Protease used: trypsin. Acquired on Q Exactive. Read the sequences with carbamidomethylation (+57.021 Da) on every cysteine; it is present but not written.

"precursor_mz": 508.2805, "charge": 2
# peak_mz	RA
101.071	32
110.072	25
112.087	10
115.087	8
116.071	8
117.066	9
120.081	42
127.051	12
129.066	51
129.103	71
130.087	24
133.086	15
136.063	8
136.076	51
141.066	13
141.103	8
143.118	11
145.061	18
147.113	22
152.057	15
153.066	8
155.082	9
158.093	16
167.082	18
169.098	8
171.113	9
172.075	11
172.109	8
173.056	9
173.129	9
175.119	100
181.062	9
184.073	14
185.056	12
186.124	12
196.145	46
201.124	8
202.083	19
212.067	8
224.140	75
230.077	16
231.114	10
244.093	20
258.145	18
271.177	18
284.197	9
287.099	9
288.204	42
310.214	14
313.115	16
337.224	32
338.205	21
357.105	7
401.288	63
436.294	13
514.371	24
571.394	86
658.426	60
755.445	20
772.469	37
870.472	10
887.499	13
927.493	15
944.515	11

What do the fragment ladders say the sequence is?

Precursor m/z = 508.2805, charge = 2+, neutral mass = 1014.546 Da.

Starting from water plus a proton (19.018), the y series reads from the C-terminus:
y1 175.119: +156.101 = R
y2 288.204: +113.085 = L/I
y3 401.288: +113.084 = L/I
y4 514.371: +113.083 = L/I
y5 571.394: +57.023 = G
y6 658.426: +87.032 = S
y7 772.469: +114.043 = N
y8 887.499: +115.030 = D
y9 944.515: +57.016 = G
Going from the last y ion to the whole peptide (MH+): 71.04 = A

Stepping through the b ions from the N-terminus, beginning from a proton (1.007):
b(n) 129.066: +128.059 = possibly Q, or A + G
b(n) 244.093: +115.027 = D

Match: AGDNSGLLLR, calculated mass 1014.546 Da. These steps cannot tell L from I.

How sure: 0.99
Peaks accounted for: a2 at 101.071, imm. R-NH3 at 112.087, int(SG-CO) at 117.066, int(SG-H2O) at 127.051, b2 at 129.066, int(GL-CO) at 143.118, int(SG) at 145.061, y1-NH3 at 158.093, int(GL) at 171.113, int(GD) at 173.056, y1 at 175.119, int(NS-H2O) at 184.073, int(NS) at 202.083, int(DN) at 230.077, b3 at 244.093, int(SGL) at 258.145, y2-NH3 at 271.177, int(GLL) at 284.197, int(GDN) at 287.099, y2 at 288.204, y3 at 401.288, y4 at 514.371, y5 at 571.394, y6 at 658.426, y7-NH3 at 755.445, y7 at 772.469, y8-NH3 at 870.472, y8 at 887.499, y9-NH3 at 927.493, y9 at 944.515